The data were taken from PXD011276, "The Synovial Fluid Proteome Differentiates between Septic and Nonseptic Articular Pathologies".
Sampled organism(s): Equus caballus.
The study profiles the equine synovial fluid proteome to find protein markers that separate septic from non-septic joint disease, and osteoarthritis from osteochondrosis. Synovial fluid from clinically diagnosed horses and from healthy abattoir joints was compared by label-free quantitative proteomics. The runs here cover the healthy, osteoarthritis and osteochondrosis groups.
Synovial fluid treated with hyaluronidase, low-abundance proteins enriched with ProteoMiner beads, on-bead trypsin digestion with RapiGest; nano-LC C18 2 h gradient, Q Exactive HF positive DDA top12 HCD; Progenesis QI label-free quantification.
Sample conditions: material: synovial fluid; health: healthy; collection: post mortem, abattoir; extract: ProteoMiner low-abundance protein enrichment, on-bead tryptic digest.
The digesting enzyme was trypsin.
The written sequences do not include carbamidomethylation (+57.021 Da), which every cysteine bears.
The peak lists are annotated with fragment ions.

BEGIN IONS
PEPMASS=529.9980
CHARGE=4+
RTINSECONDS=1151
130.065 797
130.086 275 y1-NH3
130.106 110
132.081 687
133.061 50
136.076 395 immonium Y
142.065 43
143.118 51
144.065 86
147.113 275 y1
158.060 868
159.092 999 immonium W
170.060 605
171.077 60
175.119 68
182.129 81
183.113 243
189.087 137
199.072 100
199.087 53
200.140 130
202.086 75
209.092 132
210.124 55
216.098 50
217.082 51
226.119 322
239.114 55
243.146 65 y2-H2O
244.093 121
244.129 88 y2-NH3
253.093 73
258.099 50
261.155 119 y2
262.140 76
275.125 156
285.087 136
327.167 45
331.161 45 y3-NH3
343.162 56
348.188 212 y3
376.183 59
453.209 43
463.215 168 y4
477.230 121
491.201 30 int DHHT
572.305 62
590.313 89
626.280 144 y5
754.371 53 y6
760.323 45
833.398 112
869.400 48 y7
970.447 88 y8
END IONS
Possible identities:
  WDTNKLDHHTDKYDSNK [near certain, 99%]
Modified residues: none; Molecular formula: C91H133N27O32; Monoisotopic mass: 2115.9610 Da; Mass error: +0.9 ppm; Intensity explained: 33%; Bond coverage: 8 of 16; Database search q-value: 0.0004; From protein: Coagulation factor XIII A chain (F13A1, F6UZI2); Position in protein: 58-74
Likely interfering peptide: QVDQLTNDK [z=2] - y2 262.140, b3 343.162, y3 376.183, y4 477.230, y5 590.313, y7 833.398